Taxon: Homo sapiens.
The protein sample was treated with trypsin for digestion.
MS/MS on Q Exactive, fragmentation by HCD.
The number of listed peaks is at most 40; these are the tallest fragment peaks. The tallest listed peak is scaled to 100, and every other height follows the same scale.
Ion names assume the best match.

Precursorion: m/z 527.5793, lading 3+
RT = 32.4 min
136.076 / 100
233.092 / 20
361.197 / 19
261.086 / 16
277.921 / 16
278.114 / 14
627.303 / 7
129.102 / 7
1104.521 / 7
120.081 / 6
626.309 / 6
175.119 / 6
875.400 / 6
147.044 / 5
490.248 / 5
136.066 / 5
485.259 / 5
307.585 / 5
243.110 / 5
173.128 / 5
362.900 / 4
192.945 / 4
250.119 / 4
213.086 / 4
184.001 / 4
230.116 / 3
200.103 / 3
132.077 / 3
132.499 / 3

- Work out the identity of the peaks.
  y1 at 175.119 | y2 at 361.197 | y3 at 490.248 | y4 at 627.303 | y6 at 875.400 | y8 at 1104.521 | b2 at 278.114 | b2-17 at 261.086 | a2 at 250.119 | int. QA at 200.103 | int. TQ at 230.116 | int. NQ at 243.110 | imm(F) at 120.081 | imm(Y) at 136.076

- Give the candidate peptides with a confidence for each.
  YNQATQTFHQ(deam)WR (95%)

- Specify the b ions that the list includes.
  b2.

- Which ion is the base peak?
  m/z 136.076 is identified as imm(Y), representing the immonium ion of tyrosine.

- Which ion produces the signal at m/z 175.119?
  The signal at m/z 175.119 is annotated y1: the last residue (R), charge 1+.

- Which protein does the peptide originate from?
  Protein enabled homolog (ENAH, Q8N8S7), residues 70 to 81.